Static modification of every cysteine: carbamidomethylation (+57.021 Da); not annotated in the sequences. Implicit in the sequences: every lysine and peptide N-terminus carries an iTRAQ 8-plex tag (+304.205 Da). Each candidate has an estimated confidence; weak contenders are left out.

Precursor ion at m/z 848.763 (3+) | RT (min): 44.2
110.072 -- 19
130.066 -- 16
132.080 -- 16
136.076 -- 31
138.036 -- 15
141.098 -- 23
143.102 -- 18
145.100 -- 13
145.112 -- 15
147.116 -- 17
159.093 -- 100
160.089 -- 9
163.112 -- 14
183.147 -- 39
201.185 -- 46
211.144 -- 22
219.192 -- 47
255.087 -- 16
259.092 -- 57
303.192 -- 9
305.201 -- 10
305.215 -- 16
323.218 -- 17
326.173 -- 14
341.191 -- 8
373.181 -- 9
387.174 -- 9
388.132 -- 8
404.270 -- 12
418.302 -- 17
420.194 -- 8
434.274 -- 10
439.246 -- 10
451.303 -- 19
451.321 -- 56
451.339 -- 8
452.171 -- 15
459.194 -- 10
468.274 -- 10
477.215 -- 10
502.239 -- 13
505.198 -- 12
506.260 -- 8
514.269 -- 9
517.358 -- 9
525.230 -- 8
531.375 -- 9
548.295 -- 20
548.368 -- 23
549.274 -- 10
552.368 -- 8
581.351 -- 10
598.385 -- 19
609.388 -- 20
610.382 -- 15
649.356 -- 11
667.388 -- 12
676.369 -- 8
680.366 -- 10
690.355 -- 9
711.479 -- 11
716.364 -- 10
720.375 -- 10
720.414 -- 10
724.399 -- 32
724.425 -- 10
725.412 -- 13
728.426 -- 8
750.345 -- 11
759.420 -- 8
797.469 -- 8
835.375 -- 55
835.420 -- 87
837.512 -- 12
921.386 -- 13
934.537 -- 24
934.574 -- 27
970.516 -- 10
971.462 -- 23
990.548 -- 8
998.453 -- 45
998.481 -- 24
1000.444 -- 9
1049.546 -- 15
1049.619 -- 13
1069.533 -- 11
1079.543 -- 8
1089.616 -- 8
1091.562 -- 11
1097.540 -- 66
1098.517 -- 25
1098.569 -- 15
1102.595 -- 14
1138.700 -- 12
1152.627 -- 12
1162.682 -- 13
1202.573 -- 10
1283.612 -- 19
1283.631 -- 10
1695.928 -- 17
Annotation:
451.321 → y1
552.368 → y2
609.388 → y3
305.201 → y3++
724.425 → y4
837.512 → y5
934.537 → y6
1049.546 → y7
1162.682 → y8
724.399 → y10++
548.295 → b2
649.356 → b3
720.375 → b4
835.420 → b5
998.481 → b6
1097.540 → b7
1283.612 → b8
434.274 → y1-NH3
990.548 → y15-NH3++
1079.543 → b7-H2O
326.173 → internal LDP
514.269 → internal WVLD
136.076 → Imm-Y
159.093 → Imm-W
305.215 → whole tag
610.382 → y3 iso1
Rank 1: QDTADYVWVLDPIDGTK 99%
PTMs: only the fixed ones; Cleavages seen: 15 of 16; Neutral mass: 2543.267 Da; Order taken from the database: Q1-D2

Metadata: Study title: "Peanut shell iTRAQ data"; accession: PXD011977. Species of origin: Arachis hypogaea. Sample details: run type: fraction series; material: shell; extract: high-pH reversed-phase peptide fraction; itraq channels: mixed treatment conditions. Digestion enzyme: trypsin. Spectrometer: TripleTOF 5600.